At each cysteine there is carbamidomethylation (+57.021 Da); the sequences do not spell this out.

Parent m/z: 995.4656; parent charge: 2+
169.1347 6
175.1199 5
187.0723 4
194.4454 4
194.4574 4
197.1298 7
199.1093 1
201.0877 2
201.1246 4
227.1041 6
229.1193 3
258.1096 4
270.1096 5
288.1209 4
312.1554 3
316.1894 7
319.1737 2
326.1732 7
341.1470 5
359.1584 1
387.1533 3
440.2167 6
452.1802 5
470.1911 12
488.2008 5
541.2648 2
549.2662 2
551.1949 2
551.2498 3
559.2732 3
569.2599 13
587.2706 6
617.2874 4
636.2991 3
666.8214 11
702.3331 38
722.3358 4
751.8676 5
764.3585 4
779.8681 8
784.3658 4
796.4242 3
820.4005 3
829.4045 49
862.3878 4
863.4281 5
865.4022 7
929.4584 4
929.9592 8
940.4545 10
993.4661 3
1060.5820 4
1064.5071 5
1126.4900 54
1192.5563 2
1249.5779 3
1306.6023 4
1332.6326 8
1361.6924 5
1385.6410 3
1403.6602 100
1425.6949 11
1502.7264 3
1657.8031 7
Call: EAGETVPGGQAQTGASTESGR - almost certain, 99%
Modifications: none; Chemical formula: C78H128N26O35; Theoretical neutral mass: 1988.9035 Da; Precursor error: +6.6 ppm; Cleavages seen: 16 of 20; From protein: Cornulin (CRNN, Q9UBG3); Protein positions: 394-414; Organism: Homo sapiens; Measured neutral mass: 1988.917 Da; Order taken from the database: E1-A2, G14-A15, T17-E18, S19-G20
Assigned peaks: 169.1347 = internal VP-CO, 175.1199 = y1+, 187.0723 = internal GE, 197.1298 = internal VP, 201.0877 = b2+, 201.1246 = internal TV, 258.1096 = b3+, 270.1096 = internal GET-H2O, 288.1209 = internal GET, 319.1737 = y3+, 359.1584 = a4+, 387.1533 = b4+, 470.1911 = b5-H2O+, 488.2008 = b5+, 549.2662 = y5+, 559.2732 = a6+, 569.2599 = b6-H2O+, 587.2706 = b6+, 636.2991 = y6+, 702.3331 = y15++, 751.8676 = y16++, 764.3585 = y8+, 865.4022 = y9+, 993.4661 = y10+, 1064.5071 = y11+, 1192.5563 = y12+, 1249.5779 = y13+, 1306.6023 = y14+, 1385.6410 = y15-H2O+, 1403.6602 = y15+, 1502.7264 = y16+

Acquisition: Derived from Homo sapiens. The sample: material: saliva; clinical group: healthy; fraction: 6. How were the ions fragmented? By HCD.